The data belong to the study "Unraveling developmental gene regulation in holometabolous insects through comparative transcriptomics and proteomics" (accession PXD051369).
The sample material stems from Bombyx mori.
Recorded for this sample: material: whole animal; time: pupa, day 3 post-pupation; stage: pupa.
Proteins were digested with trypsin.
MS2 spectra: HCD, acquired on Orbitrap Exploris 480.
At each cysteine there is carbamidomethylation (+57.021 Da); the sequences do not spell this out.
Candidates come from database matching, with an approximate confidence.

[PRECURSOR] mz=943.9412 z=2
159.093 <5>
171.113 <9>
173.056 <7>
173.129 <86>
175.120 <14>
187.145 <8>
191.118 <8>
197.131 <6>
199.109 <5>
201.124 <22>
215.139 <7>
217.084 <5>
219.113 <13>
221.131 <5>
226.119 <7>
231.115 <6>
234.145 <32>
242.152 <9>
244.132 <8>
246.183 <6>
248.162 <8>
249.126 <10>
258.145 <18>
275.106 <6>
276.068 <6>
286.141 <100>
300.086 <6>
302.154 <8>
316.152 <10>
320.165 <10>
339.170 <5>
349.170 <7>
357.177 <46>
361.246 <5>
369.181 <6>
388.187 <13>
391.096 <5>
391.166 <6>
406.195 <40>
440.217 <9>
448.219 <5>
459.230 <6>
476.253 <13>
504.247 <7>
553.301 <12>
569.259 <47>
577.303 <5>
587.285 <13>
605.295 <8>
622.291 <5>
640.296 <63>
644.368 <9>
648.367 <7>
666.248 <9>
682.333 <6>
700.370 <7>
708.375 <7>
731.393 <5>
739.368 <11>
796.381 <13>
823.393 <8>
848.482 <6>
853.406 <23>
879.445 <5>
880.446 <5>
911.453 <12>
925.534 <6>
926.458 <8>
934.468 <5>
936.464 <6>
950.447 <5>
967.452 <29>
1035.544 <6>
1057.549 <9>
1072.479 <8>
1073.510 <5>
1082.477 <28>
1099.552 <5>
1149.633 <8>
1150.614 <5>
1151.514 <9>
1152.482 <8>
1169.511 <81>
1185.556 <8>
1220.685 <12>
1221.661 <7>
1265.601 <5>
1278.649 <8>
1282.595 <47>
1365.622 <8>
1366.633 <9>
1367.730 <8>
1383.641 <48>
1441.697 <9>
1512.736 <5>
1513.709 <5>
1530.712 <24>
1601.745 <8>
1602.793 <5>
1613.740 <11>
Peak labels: 234.15: y2, 349.17: y3, 406.20: y4, 569.26: y5, 640.30: y6, 739.37: y7, 796.38: y8, 853.41: y9, 967.45: y10, 1082.48: y11, 1169.51: y12, 1282.60: y13, 1383.64: y14, 1530.71: y15, 1601.75: y16, 173.06: b2, 286.14: b3, 357.18: b4, 504.25: b5, 605.30: b6, 388.19: y4-H2O, 622.29: y6-H2O, 1152.48: y12-NH3, 1365.62: y14-H2O, 339.17: b4-H2O, 587.29: b6-H2O, 700.37: b7-H2O, 258.15: a3, 476.25: a5, 577.30: a6, 171.11: internal GL, 173.13: internal LS-CO, 187.15: internal TL-CO, 191.12: internal AF-CO, 197.13: internal TL-H2O, 201.12: internal LS, 215.14: internal TL, 219.11: internal AF, 221.13: internal FT-CO, 231.12: internal FT-H2O, 242.15: internal GLA, 249.13: internal FT, 316.15: internal LSD, 1366.63: y14-H2O+i
Assignment: DGLAFTLSDNGGVAYGDSK
Certainty: firm
Formula: C81H123N21O31
Calculated mass: 1885.8694 Da
Error: -0.8 ppm
Intensity explained: 71%
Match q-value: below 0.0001
Organism: Bombyx mori
Observed mass: 1885.868 Da